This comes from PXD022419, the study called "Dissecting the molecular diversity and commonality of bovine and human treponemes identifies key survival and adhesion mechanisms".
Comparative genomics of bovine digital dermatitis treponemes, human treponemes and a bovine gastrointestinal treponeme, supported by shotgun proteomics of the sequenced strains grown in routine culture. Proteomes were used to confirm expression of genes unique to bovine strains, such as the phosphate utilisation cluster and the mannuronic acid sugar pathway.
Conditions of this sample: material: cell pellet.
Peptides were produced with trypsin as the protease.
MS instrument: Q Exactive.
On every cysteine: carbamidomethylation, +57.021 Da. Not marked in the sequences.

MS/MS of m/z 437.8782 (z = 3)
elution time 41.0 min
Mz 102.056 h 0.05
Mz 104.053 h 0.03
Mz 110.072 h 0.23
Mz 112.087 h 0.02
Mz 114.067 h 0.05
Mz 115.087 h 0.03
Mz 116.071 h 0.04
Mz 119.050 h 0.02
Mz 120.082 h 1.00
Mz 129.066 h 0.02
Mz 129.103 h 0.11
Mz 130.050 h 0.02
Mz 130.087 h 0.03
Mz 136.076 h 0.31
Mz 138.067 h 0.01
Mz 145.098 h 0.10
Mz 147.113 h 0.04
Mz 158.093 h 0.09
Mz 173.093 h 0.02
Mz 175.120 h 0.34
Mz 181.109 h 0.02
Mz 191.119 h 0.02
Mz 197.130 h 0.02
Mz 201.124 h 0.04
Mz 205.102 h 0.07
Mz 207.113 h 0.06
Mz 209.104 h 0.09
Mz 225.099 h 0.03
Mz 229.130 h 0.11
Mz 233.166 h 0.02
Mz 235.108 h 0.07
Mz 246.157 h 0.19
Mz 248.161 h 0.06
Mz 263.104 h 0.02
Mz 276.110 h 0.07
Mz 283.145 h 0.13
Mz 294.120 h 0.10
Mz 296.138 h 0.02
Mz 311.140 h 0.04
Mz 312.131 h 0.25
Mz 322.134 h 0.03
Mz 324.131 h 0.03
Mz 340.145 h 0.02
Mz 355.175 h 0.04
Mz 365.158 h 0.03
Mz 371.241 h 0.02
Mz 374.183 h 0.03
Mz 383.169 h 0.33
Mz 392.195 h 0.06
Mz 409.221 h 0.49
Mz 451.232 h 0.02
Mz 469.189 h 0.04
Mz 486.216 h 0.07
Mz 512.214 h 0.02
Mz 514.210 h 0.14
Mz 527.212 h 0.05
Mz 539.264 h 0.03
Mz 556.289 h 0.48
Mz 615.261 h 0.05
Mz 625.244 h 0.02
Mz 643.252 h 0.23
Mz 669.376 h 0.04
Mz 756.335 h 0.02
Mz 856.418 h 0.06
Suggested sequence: SSHAMEIFYAR (99%)
Modifications: none; Elemental formula: C58H86N16O17S; Theoretical neutral mass: 1310.6078 Da; Precursor mass error: +3.8 ppm; Explained intensity: 84%; Bond coverage: 8 of 10; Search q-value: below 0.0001; From protein: Citrate lyase subunit beta (citE, A0A0B7GXI8); Residues: 169-179; Order taken from the database: S1-H3
Peak annotations:
| m/z | ion |
|---|---|
| 102.056 | imm(E) |
| 104.053 | imm(M) |
| 110.072 | imm(H) |
| 112.087 | imm(R-NH3) |
| 120.082 | imm(F) |
| 136.076 | imm(Y) |
| 158.093 | y1-NH3 |
| 175.120 | y1 |
| 181.109 | internal-HA-CO |
| 207.113 | internal-YA-CO |
| 209.104 | internal-HA |
| 225.099 | internal-SH |
| 229.130 | y2-NH3 |
| 235.108 | internal-YA |
| 246.157 | y2 |
| 283.145 | internal-FY-CO |
| 294.120 | b3-H2O |
| 296.138 | internal-SHA |
| 311.140 | internal-FY |
| 312.131 | b3 |
| 322.134 | b6 2+ |
| 340.145 | internal-HAM |
| 355.175 | a4 |
| 365.158 | b4-H2O |
| 383.169 | b4 |
| 392.195 | y3-NH3 |
| 409.221 | y3 |
| 469.189 | internal-HAME |
| 486.216 | a5 |
| 514.210 | b5 |
| 539.264 | y4-NH3 |
| 556.289 | y4 |
| 615.261 | a6 |
| 625.244 | b6-H2O |
| 643.252 | b6 |
| 669.376 | y5 |
| 756.335 | b7 |